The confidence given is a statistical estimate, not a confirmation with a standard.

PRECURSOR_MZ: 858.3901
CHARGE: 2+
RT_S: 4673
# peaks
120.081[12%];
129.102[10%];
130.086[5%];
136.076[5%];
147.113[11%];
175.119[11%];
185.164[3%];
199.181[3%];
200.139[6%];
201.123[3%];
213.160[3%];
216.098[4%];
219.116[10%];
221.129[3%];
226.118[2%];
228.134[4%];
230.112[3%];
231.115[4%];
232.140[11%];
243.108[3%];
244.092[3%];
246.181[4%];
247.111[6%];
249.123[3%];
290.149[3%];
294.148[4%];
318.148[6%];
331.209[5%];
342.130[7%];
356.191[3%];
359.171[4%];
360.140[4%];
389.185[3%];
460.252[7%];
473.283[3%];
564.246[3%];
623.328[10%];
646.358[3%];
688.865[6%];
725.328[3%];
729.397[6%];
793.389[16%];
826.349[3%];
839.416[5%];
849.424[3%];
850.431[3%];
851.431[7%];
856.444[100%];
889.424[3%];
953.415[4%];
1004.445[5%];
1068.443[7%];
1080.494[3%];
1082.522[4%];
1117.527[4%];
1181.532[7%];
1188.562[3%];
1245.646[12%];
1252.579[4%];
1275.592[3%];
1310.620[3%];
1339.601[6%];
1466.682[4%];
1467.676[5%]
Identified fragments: {"175.12": "y1", "232.14": "y2", "331.21": "y3", "460.25": "y4", "646.36": "y6", "793.39": "y7", "953.42": "y8", "1068.44": "y9", "1181.53": "y10", "1252.58": "y11", "1339.60": "y12", "1467.68": "y13", "249.12": "b2", "889.42": "y8-CH4SO", "1004.45": "y9-CH4SO", "1117.53": "y10-CH4SO", "725.33": "y13-H2O²⁺", "231.12": "b2-H2O", "359.17": "b3-H2O", "221.13": "a2", "120.08": "Imm-F"}
Match: FTQSALDC(cam)M(ox)SVEVGR
Est. probability: 0.99
Competing matches: none
Calculated mass: 1714.7655 Da
Mass error: +0.1 ppm
Matched intensity: 29%
Bond coverage: 12 of 14
Source protein: Dynactin subunit 1 (DCTN1, Q14203)
Protein positions: 752-766
Neutral mass: 1714.766 Da

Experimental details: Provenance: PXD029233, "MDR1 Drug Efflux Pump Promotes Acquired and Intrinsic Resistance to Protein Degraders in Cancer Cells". Organism(s): Homo sapiens. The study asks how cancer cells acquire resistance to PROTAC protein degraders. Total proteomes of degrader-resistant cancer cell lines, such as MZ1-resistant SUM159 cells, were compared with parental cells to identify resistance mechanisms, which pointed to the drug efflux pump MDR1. The sample was digested using trypsin. Acquired with HCD fragmentation.